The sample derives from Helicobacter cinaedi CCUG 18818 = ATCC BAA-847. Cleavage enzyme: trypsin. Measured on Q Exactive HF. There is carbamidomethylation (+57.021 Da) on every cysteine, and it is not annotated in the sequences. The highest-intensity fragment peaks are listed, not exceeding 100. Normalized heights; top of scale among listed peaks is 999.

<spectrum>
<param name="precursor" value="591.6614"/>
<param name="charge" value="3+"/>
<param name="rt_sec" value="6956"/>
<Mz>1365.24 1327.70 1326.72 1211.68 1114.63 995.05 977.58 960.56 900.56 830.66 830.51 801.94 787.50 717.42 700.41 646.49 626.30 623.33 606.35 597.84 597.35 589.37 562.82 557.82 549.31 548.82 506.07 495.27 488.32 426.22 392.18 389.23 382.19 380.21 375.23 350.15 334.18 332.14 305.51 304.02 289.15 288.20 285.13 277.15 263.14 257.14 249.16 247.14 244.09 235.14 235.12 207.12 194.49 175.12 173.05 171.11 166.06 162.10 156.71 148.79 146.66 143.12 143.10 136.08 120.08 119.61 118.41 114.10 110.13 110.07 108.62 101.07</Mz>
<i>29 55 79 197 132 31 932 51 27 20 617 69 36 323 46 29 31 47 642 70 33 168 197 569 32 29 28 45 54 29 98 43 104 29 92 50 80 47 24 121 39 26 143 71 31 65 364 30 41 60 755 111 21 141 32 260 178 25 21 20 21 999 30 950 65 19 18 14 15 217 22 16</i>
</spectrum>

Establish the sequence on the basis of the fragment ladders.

With a charge of 3+, the precursor at m/z 591.6614 amounts to 1771.962 Da as a neutral molecule.

y series, read from the C-terminus, beginning at water plus a proton (19.018):
y1 175.12: +156.10 = R
y2 288.20: +113.08 = L/I
y3 375.23: +87.03 = S
y4 488.32: +113.09 = L/I
y5 589.37: +101.05 = T
y6 717.42: +128.05 = Q
y7 830.51: +113.09 = L/I
y8 977.58: +147.07 = F
y9 1114.63: +137.05 = H
y10 1211.68: +97.05 = P
y11 1326.72: +115.04 = D
Whole peptide (MH+) minus the last y ion: 446.25 = a stretch that the mass alone does not identify

The b ions, taken from the N-terminus, build up from a proton (1.007):
b2 171.11: +170.10 = a gap that may be A + V, or G + L/I (this step gives no order)
b3 334.18: +163.07 = Y

Given the precursor mass, the b ion at 334.18 and the y ion at 1326.72 break bonds that are 113.08 apart: L/I

From these steps alone: [170.10]YLDPHFLQTLSLR. Any L could be I.

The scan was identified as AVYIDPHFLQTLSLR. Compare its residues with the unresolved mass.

Gap 170.10 -> AV (170.106)
The whole peptide comes to 1771.962 Da, against 1771.962 measured.

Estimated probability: 99%
Peak labels: 175.12 y1, 288.20 y2, 375.23 y3, 488.32 y4, 589.37 y5, 717.42 y6, 830.51 y7, 977.58 y8, 1114.63 y9, 557.82 y9^2, 1211.68 y10, 606.35 y10^2, 1326.72 y11, 801.94 y13^2, 171.11 b2, 334.18 b3, 960.56 y8-17, 548.82 y9-18^2, 549.31 y9-17^2, 597.35 y10-18^2, 597.84 y10-17^2, 143.12 a2, 207.12 internal PH-28, 235.12 internal PH, 235.14 internal VY-28, 249.16 internal YI-28, 257.14 internal HF-28, 263.14 internal VY, 277.15 internal YI, 285.13 internal HF, 350.15 internal DPH, 382.19 internal PHF, 392.18 internal YID, 495.27 internal PHFL, 623.33 internal PHFLQ, 101.07 imm. Q, 110.07 imm. H, 120.08 imm. F, 136.08 imm. Y